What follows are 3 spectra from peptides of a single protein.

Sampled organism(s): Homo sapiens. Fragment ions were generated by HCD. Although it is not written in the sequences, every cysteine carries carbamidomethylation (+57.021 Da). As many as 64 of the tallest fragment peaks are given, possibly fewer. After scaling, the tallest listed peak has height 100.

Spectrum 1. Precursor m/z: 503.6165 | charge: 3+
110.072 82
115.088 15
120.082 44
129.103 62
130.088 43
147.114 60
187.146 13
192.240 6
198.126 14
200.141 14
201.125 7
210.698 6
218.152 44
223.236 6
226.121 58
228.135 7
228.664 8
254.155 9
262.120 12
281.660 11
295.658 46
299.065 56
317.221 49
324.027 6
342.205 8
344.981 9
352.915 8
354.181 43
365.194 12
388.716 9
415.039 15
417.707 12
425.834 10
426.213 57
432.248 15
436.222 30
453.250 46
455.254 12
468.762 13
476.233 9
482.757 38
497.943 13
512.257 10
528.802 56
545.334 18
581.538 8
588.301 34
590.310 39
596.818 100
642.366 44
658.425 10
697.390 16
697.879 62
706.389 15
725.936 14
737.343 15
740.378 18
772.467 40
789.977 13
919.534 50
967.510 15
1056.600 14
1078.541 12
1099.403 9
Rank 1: PQGAVHFNLLDVAK (99%)
Ions assigned:
- 147.114: y1
- 218.152: y2
- 317.221: y3
- 432.248: y4
- 545.334: y5
- 658.425: y6
- 772.467: y7
- 919.534: y8
- 1056.600: y9
- 528.802: y9^2
- 642.366: y12^2
- 706.389: y13^2
- 226.121: b2
- 354.181: b4
- 453.250: b5
- 590.310: b6
- 295.658: b6^2
- 426.213: b8^2
- 482.757: b9^2
- 596.818: b11^2
- 129.103: y1-18
- 130.088: y1-17
- 200.141: y2-18
- 201.125: y2-17
- 697.390: y13-18^2
- 697.879: y13-17^2
- 436.222: b5-17
- 417.707: b8-17^2
- 588.301: b11-17^2
- 198.126: a2
- 497.943: parent-17^3
- 228.135: int(NL)
- 262.120: int(FN)
- 342.205: int(LLD)
- 365.194: int(GAVH)
- 110.072: imm H
- 120.082: imm F

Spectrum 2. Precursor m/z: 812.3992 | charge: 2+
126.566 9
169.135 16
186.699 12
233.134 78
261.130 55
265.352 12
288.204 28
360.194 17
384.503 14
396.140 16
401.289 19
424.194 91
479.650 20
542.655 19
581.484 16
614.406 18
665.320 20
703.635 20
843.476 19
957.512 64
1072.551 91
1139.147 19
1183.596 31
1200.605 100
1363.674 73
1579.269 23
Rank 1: M[Oxidation]LYQDNNDNVILR (99%)
Ions assigned:
- 288.204: y2
- 401.289: y3
- 614.406: y5
- 843.476: y7
- 957.512: y8
- 1072.551: y9
- 1200.605: y10
- 1363.674: y11
- 261.130: b2
- 424.194: b3
- 1183.596: y10-17
- 360.194: b3-64
- 233.134: a2

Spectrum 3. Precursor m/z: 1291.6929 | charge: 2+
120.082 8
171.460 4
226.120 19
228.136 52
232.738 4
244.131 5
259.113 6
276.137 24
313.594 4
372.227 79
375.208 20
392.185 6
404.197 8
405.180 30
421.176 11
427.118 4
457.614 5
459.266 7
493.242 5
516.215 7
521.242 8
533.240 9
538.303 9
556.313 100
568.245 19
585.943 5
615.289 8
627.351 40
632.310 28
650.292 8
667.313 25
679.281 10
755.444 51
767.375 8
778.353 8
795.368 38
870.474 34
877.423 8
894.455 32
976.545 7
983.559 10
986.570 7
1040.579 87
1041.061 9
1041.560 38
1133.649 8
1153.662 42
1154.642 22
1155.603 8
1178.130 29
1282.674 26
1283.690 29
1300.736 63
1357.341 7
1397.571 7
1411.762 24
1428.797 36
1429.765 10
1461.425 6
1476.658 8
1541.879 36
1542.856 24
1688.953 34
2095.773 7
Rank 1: VQFQEYVFLQFLGLDKAPSPQK (99%)
Ions assigned:
- 372.227: y3
- 556.313: y5
- 627.351: y6
- 755.444: y7
- 870.474: y8
- 983.559: y9
- 1040.579: y10
- 1153.662: y11
- 1300.736: y12
- 1428.797: y13
- 1541.879: y14
- 1688.953: y15
- 1178.130: y20^2
- 228.136: b2
- 375.208: b3
- 632.310: b5
- 795.368: b6
- 538.303: y5-18
- 1411.762: y13-17
- 778.353: b6-17
- 877.423: b7-17
- 767.375: a6
- 226.120: int(PQ)
- 244.131: int(DK)
- 276.137: int(QF)
- 392.185: int(EYV)
- 404.197: int(QFQ)
- 405.180: int(FQE)
- 421.176: int(QEY)
- 533.240: int(QFQE)
- 568.245: int(FQEY)
- 120.082: imm F

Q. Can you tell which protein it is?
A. Growth/differentiation factor 3 (GDF3, Q9NR23).

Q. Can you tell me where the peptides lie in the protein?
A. VQFQEYVFLQFLGLDKAPSPQK (22-43), PQGAVHFNLLDVAK (175-188), MLYQDNNDNVILR (339-351).

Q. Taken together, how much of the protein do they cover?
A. Coverage: 49 of 364 residues, 13%.